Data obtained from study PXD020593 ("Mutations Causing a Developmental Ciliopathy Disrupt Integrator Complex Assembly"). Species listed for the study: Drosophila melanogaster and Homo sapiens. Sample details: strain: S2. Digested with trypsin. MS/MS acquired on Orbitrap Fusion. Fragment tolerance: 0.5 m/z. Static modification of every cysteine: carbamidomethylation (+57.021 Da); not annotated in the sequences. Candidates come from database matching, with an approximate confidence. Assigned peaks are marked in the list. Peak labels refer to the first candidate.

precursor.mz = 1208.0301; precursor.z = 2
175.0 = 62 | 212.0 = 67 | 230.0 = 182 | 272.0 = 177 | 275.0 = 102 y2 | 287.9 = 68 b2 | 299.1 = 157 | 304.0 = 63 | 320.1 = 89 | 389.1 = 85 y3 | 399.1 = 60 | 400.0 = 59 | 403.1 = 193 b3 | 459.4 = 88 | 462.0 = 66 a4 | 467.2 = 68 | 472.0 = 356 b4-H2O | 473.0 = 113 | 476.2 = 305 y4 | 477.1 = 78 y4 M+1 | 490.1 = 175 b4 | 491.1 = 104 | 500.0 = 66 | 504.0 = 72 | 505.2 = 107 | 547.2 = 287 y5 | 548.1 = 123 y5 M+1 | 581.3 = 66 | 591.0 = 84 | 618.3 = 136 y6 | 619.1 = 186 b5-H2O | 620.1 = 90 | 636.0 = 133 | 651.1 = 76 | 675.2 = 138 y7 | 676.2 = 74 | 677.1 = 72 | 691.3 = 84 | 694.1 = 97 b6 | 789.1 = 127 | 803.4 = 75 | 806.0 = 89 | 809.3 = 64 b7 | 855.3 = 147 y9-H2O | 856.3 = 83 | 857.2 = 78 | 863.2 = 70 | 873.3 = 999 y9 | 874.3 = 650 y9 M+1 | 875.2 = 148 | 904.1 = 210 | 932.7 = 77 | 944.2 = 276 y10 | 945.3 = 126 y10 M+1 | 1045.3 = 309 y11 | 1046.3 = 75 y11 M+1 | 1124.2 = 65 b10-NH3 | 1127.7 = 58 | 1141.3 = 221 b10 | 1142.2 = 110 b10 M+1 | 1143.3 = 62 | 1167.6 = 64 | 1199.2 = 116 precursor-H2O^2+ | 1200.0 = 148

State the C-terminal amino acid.
Lysine, symbol K.

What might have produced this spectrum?
#1 [+42.0106]-MNDSFGDFNATQTAPTGAASNQK - 99%